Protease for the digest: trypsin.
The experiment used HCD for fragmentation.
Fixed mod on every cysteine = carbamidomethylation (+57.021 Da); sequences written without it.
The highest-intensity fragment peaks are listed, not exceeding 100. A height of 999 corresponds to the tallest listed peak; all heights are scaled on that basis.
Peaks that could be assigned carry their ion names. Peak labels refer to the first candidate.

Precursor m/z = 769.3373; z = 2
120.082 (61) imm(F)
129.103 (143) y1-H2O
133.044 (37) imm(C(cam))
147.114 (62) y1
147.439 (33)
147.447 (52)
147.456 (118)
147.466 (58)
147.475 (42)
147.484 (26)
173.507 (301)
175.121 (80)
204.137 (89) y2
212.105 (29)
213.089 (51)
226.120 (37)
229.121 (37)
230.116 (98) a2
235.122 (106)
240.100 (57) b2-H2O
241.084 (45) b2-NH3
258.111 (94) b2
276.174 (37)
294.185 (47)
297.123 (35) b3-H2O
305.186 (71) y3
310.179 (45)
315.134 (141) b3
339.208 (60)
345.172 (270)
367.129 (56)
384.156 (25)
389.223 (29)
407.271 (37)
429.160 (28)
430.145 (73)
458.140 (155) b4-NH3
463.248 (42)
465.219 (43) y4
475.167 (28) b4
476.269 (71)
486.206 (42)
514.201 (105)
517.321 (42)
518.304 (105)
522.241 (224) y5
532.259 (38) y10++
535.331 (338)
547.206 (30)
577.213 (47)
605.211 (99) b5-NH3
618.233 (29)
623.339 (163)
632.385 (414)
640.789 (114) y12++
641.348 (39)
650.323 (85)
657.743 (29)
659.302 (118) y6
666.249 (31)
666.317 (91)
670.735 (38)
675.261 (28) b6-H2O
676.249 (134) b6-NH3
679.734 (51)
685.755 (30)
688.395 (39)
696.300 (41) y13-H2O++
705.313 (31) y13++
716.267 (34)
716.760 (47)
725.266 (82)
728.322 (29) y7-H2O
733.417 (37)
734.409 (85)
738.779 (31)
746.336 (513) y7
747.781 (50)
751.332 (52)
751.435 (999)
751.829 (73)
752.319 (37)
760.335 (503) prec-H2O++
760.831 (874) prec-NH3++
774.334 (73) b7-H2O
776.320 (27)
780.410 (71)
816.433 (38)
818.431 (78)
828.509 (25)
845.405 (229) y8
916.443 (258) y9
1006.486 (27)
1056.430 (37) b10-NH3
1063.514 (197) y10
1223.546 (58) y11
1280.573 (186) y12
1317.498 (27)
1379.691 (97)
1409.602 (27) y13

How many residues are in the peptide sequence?
The peptide has 14 residues.

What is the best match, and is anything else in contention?
1. QEGCFAVSHGCTGK - very high